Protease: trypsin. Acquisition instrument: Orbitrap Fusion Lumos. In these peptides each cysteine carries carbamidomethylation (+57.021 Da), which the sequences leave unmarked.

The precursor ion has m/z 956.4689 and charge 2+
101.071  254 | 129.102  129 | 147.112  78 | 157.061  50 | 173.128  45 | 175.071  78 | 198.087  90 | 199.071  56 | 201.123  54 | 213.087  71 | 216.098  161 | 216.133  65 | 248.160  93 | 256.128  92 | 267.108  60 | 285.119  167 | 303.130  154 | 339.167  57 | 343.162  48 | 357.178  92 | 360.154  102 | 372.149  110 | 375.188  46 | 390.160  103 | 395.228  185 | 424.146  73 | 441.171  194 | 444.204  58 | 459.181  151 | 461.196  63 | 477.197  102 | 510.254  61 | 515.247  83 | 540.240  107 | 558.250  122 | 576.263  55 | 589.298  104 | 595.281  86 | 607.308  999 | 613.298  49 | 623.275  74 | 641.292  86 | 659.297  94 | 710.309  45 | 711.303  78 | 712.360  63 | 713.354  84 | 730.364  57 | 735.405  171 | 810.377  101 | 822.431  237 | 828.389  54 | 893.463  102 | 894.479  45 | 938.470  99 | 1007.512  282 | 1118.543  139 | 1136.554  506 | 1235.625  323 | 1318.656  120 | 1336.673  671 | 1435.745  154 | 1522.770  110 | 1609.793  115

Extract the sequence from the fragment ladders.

Precursor m/z = 956.4689, charge = 2+, neutral mass = 1910.923 Da.

Take water plus a proton (19.018) as the start and read the y series from the C-terminus:
y1 147.112: +128.094 = K
y2 248.160: +101.048 = T
y3 395.228: +147.068 = F
y4 510.254: +115.026 = D
y5 607.308: +97.054 = P
y6 735.405: +128.097 = K
y7 822.431: +87.026 = S
y8 893.463: +71.032 = A
y9 1007.512: +114.049 = N
y10 1136.554: +129.042 = E
y11 1235.625: +99.071 = V
y12 1336.673: +101.048 = T
y13 1435.745: +99.072 = V
y14 1522.770: +87.025 = S
y15 1609.793: +87.023 = S
From the last y ion to the intact peptide (MH+): 302.14 = unidentified residues

b series (read from the N-terminus; start 1.007, a proton):
b2 175.071: +174.064 = a mass that would fit S + S
b3 303.130: +128.059 = Q
b4 390.160: +87.030 = S
b5 477.197: +87.037 = S
b6 576.263: +99.066 = V

These singly charged ions give only part of the sequence: (174.064 Da)QSSVTVENASKPDFTK.

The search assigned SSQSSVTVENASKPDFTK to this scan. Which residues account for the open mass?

174.064 = SS (calculated 174.064)
Its calculated mass is 1910.922 Da, and the precursor gives 1910.923.

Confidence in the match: confident
Annotation: 607.308 [y5], 1336.673 [y12], 1136.554 [y10], 1235.625 [y11], 1007.512 [y9], 101.071 [immonium Q], 822.431 [y7], 395.228 [y3], 735.405 [y6], 285.119 [b3-18], 216.098 [int. SQ], 303.130 [b3], 1435.745 [y13], 459.181 [b5-18], 1118.543 [y10-18], 129.102 [y1-18], 558.250 [b6-18], 1318.656 [y12-18], 1609.793 [y15], 1522.770 [y14], 372.149 [b4-18], 589.298 [y5-18], 390.160 [b4], 893.463 [y8], 477.197 [b5], 360.154 [int. PDF], 659.297 [b7-18], 248.160 [y2], 198.087 [int. SQ-18], 147.112 [y1], 175.071 [b2], 213.087 [int. PD], 216.133 [int. SK], 510.254 [y4], 576.263 [b6], 201.123 [int. VT], 157.061 [b2-18], 343.162 [int. VEN], 375.188 [int. SSVT], 173.128 [int. VT-28]